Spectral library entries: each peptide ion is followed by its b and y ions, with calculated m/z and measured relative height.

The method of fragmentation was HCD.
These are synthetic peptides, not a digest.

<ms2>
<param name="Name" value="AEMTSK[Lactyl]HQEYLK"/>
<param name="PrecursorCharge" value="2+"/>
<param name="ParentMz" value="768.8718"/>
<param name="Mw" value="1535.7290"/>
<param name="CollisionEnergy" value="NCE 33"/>
<x>147.11 201.09 260.20 332.13 423.26 433.18 509.27 552.30 552.79 603.31 668.83 680.36 733.35 817.42 857.38 985.44 1017.54 1104.57 1114.48 1205.62 1277.55 1336.66 1390.63</x>
<rel>614 1000 370 93 259 141 106 163 101 272 446 343 183 611 161 138 369 677 370 471 289 301 85</rel>
<ion>"y1" "b2" "y2" "b3" "y3" "b4" "y7++" "y4" "y8++" "y9++" "y10++" "y5" "y11++" "y6" "b7" "b8" "y7" "y8" "b9" "y9" "b10" "y10" "b11"</ion>
</ms2>

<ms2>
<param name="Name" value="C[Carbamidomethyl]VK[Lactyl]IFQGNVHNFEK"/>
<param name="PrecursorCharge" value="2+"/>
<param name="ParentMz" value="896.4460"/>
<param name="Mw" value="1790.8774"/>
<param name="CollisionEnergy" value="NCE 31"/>
<x>147.11 276.16 423.22 444.22 460.22 537.27 666.84 674.33 766.90 773.39 887.44 944.46 1072.52 1219.59 1332.67 1532.79</x>
<rel>1000 13 232 36 102 168 42 545 57 176 520 670 475 905 471 82</rel>
<ion>"y1" "y2" "y3" "y7++" "b3" "y4" "y11++" "y5" "y12++" "y6" "y7" "y8" "y9" "y10" "y11" "y12"</ion>
</ms2>

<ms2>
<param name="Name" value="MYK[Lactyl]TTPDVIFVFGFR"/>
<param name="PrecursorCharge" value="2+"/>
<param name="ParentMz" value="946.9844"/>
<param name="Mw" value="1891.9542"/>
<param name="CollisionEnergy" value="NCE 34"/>
<x>175.12 295.11 322.19 379.21 495.23 526.28 596.27 625.35 772.41 885.50 984.57 1099.59 1196.65 1297.69 1398.74 1598.86</x>
<rel>140 55 11 72 386 131 31 62 136 90 314 62 1000 281 437 47</rel>
<ion>"y1" "b2" "y2" "y3" "b3" "y4" "b4" "y5" "y6" "y7" "y8" "y9" "y10" "y11" "y12" "y13"</ion>
</ms2>

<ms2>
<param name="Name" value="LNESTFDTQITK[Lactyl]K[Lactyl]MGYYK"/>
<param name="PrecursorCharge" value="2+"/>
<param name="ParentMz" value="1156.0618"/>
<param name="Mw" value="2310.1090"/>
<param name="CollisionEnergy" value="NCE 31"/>
<x>147.11 228.13 310.18 357.18 444.21 473.24 530.26 545.26 661.30 692.33 807.35 861.42 891.43 908.40 919.95 1001.48 1036.46 1061.53 1099.52 1149.54 1162.58 1275.67 1403.72 1504.77 1619.80 1650.82 1766.87 1867.91</x>
<rel>371 851 675 705 184 234 1000 208 641 101 75 796 20 144 29 185 207 388 126 176 888 385 118 200 309 18 205 53</rel>
<ion>"y1" "b2" "y2" "b3" "b4" "y3" "y4" "b5" "y5" "b6" "b7" "y6" "b14++" "b8" "b15++" "b16++" "b9" "y7" "y17++" "b10" "y8" "y9" "y10" "y11" "y12" "b13" "y13" "y14"</ion>
</ms2>

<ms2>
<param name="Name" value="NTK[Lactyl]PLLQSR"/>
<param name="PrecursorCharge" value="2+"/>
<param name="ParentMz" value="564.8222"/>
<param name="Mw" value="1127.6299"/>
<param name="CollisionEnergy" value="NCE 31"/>
<x>175.12 216.10 252.15 262.15 308.69 357.22 390.21 416.21 457.28 503.29 507.80 513.27 616.38 626.35 713.43 739.43 867.49 913.55 1014.59</x>
<rel>84 64 1 43 2 76 41 164 82 69 7 65 48 5 1000 1 1 127 1</rel>
<ion>"y1" "b2" "y4++" "y2" "y5++" "y6++" "y3" "b3" "y7++" "y4" "y8++" "b4" "y5" "b5" "y6" "b6" "b7" "y7" "y8"</ion>
</ms2>

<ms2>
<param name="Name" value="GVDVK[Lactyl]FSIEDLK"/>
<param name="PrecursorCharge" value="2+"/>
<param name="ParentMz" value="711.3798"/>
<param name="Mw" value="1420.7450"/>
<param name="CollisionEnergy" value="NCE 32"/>
<x>147.11 157.10 260.20 272.12 371.19 375.22 426.23 504.27 524.27 526.29 571.31 575.82 704.38 718.38 805.41 851.45 1047.54 1051.57 1150.64 1162.56 1265.66</x>
<rel>857 1000 297 853 190 235 19 705 60 158 80 26 617 39 316 903 118 526 112 12 262</rel>
<ion>"y1" "b2" "y2" "b3" "b4" "y3" "y7++" "y4" "b9++" "y8++" "b5" "y9++" "y6" "b6" "b7" "y7" "b9" "y8" "y9" "b10" "y10"</ion>
</ms2>

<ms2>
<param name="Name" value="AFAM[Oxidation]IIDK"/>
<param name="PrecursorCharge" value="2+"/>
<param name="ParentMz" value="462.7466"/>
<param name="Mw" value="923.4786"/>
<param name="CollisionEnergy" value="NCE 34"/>
<x>147.11 219.11 262.14 290.15 375.22 427.23 437.19 488.31 635.34 706.38 853.45</x>
<rel>336 604 711 163 702 79 89 393 343 1000 106</rel>
<ion>"y1" "b2" "y2" "b3" "y3" "y7++" "b4" "y4" "y5" "y6" "y7"</ion>
</ms2>

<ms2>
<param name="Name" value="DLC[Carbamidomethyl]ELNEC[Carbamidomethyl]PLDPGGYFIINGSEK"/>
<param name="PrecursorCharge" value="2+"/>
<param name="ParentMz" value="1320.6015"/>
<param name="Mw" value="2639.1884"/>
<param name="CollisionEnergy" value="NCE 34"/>
<x>147.11 229.12 276.16 389.15 420.21 518.19 534.25 631.28 647.34 745.32 760.42 874.36 907.49 1127.57 1281.65 1396.67 1606.81</x>
<rel>74 99 52 198 99 220 313 66 293 73 139 100 102 83 1000 87 134</rel>
<ion>"y1" "b2" "y2" "b3" "y4" "b4" "y5" "b5" "y6" "b6" "y7" "b7" "y8" "y10" "y12" "y13" "y15"</ion>
</ms2>

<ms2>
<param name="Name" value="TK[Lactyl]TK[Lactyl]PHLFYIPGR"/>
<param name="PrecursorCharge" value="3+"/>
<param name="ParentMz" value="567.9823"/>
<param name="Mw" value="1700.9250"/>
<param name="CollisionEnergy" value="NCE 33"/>
<x>175.12 232.14 302.17 303.17 329.19 403.22 419.23 442.28 501.78 550.31 605.34 650.36 700.89 752.41 800.95 837.45 865.49 1002.55 1099.60</x>
<rel>328 68 482 80 486 71 161 169 311 561 448 186 282 1000 108 35 583 134 746</rel>
<ion>"y1" "y2" "b2" "y5++" "y3" "b3" "b6++" "y4" "y8++" "y9++" "y5" "y10++" "y11++" "y6" "y12++" "b6" "y7" "y8" "y9"</ion>
</ms2>

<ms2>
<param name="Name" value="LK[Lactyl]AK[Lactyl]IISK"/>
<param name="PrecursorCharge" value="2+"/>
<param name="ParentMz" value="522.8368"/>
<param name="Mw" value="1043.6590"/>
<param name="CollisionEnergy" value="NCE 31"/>
<x>147.11 234.14 314.21 347.23 385.24 460.31 466.29 585.36 660.43 698.44 898.56 931.58</x>
<rel>1000 10 97 295 171 155 277 73 446 86 41 684</rel>
<ion>"y1" "y2" "b2" "y3" "b3" "y4" "y7++" "b4" "y5" "b5" "b7" "y7"</ion>
</ms2>

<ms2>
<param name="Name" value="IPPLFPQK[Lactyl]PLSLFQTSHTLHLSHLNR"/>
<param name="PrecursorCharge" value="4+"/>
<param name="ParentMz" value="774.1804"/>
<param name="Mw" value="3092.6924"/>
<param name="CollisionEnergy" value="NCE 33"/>
<x>175.12 211.14 308.20 421.28 438.74 497.29 539.30 545.81 545.82 564.30 568.35 601.99 614.34 626.34 657.85 701.05 702.39 708.38 739.42 772.41 793.46 842.79 845.94 852.47 876.48 891.81 902.48 946.00 961.86 989.56 993.58 1002.54 1002.55 1051.07 1090.61 1090.63 1151.13 1227.67 1263.68 1314.70 1337.22 1415.75</x>
<rel>167 481 72 46 78 84 72 46 46 47 245 31 51 239 67 44 36 193 178 149 78 272 383 97 301 86 172 484 46 141 204 137 137 1000 187 187 134 98 162 97 50 94</rel>
<ion>"y1" "b2" "b3" "b4" "y7++" "b8++" "y4" "y9++" "b9++" "y14+++" "b5" "y15+++" "y10++" "y5" "y11++" "y18+++" "b18+++" "y12++" "y6" "y13++" "b7" "y21+++" "y14++" "b22+++" "y7" "y22+++" "y15++" "y16++" "y24+++" "y8" "b8" "y17++" "b17++" "y18++" "y9" "b9" "y19++" "y10" "y21++" "y11" "y22++" "y12"</ion>
</ms2>

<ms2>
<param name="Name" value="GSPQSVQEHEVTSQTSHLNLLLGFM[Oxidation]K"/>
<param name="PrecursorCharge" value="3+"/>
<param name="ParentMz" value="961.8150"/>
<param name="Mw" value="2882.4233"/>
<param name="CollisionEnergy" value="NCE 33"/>
<x>145.06 147.11 294.15 370.17 441.22 457.20 498.24 556.27 601.34 611.32 724.41 813.37 837.49 853.45 902.98 910.41 950.43 951.53 966.96 967.51 1023.98 1036.04 1064.62 1079.48 1080.52 1100.56 1137.06 1164.59 1193.60 1201.68 1214.12 1222.11 1257.64 1288.71 1295.65 1366.62 1389.76 1494.68 1705.89</x>
<rel>91 587 917 240 139 322 1000 160 192 633 360 101 166 224 96 227 113 492 103 140 437 328 547 383 555 320 383 192 258 211 156 274 504 260 142 142 340 121 139</rel>
<ion>"b2" "y1" "y2" "b4" "y3" "b5" "y4" "b6" "y10++" "y5" "y6" "b8" "y7" "y15++" "y16++" "b17++" "b9" "y8" "b18++" "y17++" "b19++" "y18++" "y9" "b10" "b20++" "y19++" "b21++" "y20++" "b22++" "y10" "y21++" "b23++" "y22++" "y11" "b24++" "b13" "y12" "b14" "y15"</ion>
</ms2>

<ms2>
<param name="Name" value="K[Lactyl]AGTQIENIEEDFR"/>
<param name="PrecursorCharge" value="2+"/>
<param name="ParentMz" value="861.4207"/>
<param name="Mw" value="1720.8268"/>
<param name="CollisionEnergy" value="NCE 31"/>
<x>175.12 272.16 322.19 329.18 430.23 437.21 558.29 566.26 582.78 643.32 646.81 671.37 695.30 774.36 800.41 808.38 914.46 922.43 1027.54 1051.47 1156.58 1164.55 1292.61 1393.66 1400.65 1450.68 1521.72</x>
<rel>190 525 1000 470 300 189 163 228 13 13 13 72 386 3 20 240 12 468 17 866 7 591 313 135 22 597 150</rel>
<ion>"y1" "b2" "y2" "b3" "b4" "y3" "b5" "y4" "y9++" "b11++" "y10++" "b6" "y5" "b13++" "b7" "y6" "b8" "y7" "b9" "y8" "b10" "y9" "y10" "y11" "b12" "y12" "y13"</ion>
</ms2>

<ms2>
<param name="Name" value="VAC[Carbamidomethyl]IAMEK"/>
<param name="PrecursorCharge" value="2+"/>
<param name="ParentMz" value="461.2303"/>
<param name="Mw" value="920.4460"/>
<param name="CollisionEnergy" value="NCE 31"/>
<x>147.11 171.11 276.16 331.14 376.18 407.20 411.70 478.23 591.32 751.35 822.38</x>
<rel>696 517 205 401 252 326 81 811 463 1000 847</rel>
<ion>"y1" "b2" "y2" "b3" "y6++" "y3" "y7++" "y4" "y5" "y6" "y7"</ion>
</ms2>